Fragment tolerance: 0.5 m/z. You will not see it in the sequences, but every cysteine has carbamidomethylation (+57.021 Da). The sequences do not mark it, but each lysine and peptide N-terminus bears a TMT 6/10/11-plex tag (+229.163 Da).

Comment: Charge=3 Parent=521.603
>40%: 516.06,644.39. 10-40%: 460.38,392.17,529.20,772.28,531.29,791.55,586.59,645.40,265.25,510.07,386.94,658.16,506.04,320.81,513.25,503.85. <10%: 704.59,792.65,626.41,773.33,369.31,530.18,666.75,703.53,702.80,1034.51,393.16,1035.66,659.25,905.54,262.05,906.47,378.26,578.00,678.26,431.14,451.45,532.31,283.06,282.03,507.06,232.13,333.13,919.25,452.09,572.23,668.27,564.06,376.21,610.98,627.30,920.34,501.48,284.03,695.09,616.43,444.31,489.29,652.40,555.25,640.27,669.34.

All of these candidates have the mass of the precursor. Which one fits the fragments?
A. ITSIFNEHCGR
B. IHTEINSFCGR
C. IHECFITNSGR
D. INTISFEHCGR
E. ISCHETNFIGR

A: ITSIFNEHCGR.

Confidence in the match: very strong
Marked peaks:
| m/z | ion |
|---|---|
| 232.13 | y2 |
| 265.25 | y4++ |
| 320.81 | y5-H2O++ |
| 386.94 | y6++ |
| 392.17 | y3 |
| 393.16 | y3 iso1 |
| 444.31 | b2 |
| 460.38 | y7++ |
| 513.25 | b3-H2O |
| 529.20 | y4 |
| 530.18 | y4 iso1 |
| 531.29 | b3 |
| 532.31 | b3 iso1 |
| 586.59 | b8++ |
| 610.98 | y10++ |
| 616.43 | a4 |
| 626.41 | b4-H2O |
| 627.30 | b4-H2O iso1 |
| 640.27 | y5-H2O |
| 644.39 | b4 |
| 645.40 | b4 iso1 |
| 658.16 | y5 |
| 659.25 | y5 iso1 |
| 772.28 | y6 |
| 773.33 | y6 iso1 |
| 791.55 | b5 |
| 792.65 | b5 iso1 |
| 905.54 | b6 |
| 1034.51 | b7 |